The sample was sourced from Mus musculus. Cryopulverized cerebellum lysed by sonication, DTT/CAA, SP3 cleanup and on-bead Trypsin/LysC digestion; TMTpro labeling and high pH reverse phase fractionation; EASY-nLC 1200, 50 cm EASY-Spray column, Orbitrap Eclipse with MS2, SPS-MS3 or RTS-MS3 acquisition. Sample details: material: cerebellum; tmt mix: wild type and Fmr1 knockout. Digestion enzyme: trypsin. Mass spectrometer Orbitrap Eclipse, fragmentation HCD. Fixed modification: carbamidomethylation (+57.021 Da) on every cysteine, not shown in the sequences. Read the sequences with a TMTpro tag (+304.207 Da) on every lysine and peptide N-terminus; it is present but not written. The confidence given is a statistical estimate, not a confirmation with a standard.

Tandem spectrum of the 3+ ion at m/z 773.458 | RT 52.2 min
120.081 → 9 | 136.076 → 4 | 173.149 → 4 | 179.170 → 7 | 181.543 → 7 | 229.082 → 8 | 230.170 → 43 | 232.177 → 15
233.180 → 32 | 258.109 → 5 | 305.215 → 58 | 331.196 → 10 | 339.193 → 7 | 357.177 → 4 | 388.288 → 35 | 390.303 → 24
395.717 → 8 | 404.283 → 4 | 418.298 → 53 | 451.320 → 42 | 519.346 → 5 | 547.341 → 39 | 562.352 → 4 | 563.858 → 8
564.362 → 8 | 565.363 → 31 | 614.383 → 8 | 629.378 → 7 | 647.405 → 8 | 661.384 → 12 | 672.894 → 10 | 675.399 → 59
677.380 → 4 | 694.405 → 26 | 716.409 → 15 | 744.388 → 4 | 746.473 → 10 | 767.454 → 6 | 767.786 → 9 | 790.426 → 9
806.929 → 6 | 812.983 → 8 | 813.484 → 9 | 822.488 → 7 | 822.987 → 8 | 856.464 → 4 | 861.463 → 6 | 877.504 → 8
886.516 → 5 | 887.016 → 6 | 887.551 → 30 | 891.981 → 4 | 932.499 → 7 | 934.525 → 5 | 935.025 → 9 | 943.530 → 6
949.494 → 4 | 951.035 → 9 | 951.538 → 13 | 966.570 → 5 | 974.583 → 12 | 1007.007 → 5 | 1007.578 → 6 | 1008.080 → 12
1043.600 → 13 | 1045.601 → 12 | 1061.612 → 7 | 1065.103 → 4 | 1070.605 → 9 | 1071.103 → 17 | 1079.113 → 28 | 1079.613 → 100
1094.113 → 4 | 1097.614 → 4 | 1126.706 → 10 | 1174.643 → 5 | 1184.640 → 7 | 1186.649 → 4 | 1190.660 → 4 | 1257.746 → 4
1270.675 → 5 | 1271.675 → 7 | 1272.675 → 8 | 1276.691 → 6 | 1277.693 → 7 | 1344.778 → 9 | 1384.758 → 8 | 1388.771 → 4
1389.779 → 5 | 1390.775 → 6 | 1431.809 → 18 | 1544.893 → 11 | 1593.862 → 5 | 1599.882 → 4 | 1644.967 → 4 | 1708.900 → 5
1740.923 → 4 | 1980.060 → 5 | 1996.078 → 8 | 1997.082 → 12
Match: LEQVLSSMKENK - near certain, 99%
Mods: only the fixed ones | Formula: C83[13C]21H179N19[15N]6O30S | Bond coverage: 11 of 11 | Protein: Isocitrate dehydrogenase [NAD] subunit, mitochondrial (Idh3b, Q91VA7) | Protein positions: 96-107 | Organism: Mus musculus
Ions assigned: 451.320 [y1], 565.363 [y2], 694.405 [y3], 1126.706 [y4], 563.858 [y4^2+], 1257.746 [y5], 629.378 [y5^2+], 1344.778 [y6], 672.894 [y6^2+], 1431.809 [y7], 716.409 [y7^2+], 1544.893 [y8], 822.488 [y9^2+], 886.516 [y10^2+], 951.035 [y11^2+], 418.298 [b1], 547.341 [b2], 675.399 [b3], 887.551 [b5], 974.583 [b6], 1061.612 [b7], 812.983 [b9^2+], 877.504 [b10^2+], 934.525 [b11^2+], 677.380 [y3-17], 339.193 [y3-17^2+], 813.484 [y9-18^2+], 1043.600 [b7-18], 1174.643 [b8-18], 390.303 [a1], 519.346 [a2], 647.405 [a3], 767.454 [prec-18^3+], 767.786 [prec-17^3+], 258.109 [int(EQ)], 357.177 [int(EQV)], 562.352 [int(KE)], 305.215 [intact tag], 564.362 [y4^2+ isotope], 822.987 [y9^2+ isotope], 887.016 [y10^2+ isotope], 935.025 [b11^2+ isotope], 951.538 [y11^2+ isotope]